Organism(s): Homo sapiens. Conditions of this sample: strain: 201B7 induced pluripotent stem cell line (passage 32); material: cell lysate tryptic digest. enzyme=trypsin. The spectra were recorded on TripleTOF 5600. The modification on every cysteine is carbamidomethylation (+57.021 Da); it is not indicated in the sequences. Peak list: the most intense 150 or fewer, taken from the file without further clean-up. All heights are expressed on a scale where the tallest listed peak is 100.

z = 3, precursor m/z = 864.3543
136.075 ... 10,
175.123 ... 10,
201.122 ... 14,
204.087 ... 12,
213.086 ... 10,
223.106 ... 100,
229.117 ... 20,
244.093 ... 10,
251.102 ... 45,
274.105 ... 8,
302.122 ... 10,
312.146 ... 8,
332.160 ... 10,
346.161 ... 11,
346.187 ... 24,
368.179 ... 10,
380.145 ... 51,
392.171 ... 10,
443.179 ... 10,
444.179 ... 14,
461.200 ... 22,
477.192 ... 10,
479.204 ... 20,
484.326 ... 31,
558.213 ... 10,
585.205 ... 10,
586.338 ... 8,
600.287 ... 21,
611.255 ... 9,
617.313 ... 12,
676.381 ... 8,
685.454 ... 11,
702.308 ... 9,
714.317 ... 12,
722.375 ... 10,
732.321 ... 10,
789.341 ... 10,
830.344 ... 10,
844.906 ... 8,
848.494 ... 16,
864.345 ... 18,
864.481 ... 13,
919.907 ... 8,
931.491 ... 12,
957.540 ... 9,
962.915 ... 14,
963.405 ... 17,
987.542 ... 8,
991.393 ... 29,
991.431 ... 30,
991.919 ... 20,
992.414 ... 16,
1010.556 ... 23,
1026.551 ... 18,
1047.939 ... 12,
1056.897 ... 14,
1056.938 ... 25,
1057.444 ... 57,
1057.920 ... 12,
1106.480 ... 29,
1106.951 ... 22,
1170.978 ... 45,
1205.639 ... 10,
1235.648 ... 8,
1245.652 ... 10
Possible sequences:
  SYEVMGSMEETLCNIDDRDGNR: probable
Chemical formula: C102H163N31O42S3 | Share of listed intensity explained: 53% | Protein: LINE-1 type transposase domain-containing protein 1 (L1TD1, Q5T7N2) | Organism: Homo sapiens | Stretches of unproven order: S1-Y2, S7-E9, E10-D17, R18-D19, G20-R22
Explained peaks: 346.187 (y3), 617.313 (y5), 789.341 (y13²⁺), 962.915 (y16²⁺), 991.431 (y17²⁺), 1056.938 (y18²⁺), 1106.480 (y19²⁺), 1170.978 (y20²⁺), 251.102 (b2), 380.145 (b3), 479.204 (b4), 444.179 (y4-NH3), 600.287 (y5-NH3), 714.317 (y6-H2O), 830.344 (y7-NH3), 1047.939 (y18-H2O²⁺), 461.200 (b4-H2O), 1057.444 (b18-NH3²⁺), 223.106 (a2), 201.122 (int EV-CO), 229.117 (int EV), 136.075 (Imm-Y)